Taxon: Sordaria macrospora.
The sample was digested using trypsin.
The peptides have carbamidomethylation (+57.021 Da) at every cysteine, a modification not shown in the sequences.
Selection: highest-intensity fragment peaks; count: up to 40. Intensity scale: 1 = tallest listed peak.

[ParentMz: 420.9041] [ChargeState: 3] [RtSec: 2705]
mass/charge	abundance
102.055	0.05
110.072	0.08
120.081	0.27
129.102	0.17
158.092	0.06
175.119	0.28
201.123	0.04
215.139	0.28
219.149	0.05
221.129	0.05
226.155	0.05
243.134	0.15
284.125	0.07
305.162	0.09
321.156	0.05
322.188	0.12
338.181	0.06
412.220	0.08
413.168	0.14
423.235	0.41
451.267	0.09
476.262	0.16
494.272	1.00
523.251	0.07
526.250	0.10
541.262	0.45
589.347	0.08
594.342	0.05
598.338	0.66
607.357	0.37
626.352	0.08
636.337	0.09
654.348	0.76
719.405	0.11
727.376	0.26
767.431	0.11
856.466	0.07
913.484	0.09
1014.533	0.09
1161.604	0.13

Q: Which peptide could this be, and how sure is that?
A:
1. KPADELLATFR (0.99)

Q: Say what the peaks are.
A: 494.272 [y4+], 654.348 [b6+], 541.262 [b5+], 423.235 [y3+], 607.357 [y5+], 175.119 [y1+], 215.139 [EL-CO internal], 120.081 [F immonium], 476.262 [y4-H2O+], 243.134 [EL internal], 413.168 [PADE internal], 322.188 [y2+], 767.431 [b7+], 526.250 [PADEL internal], 305.162 [y2-NH3+], 636.337 [b6-H2O+], 626.352 [a6+], 589.347 [y5-H2O+], 412.220 [b4+], 284.125 [PAD internal], 523.251 [b5-H2O+], 158.092 [y1-NH3+], 226.155 [b2+], 102.055 [E immonium]

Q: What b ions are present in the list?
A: b2, b4, b5, b6 and b7.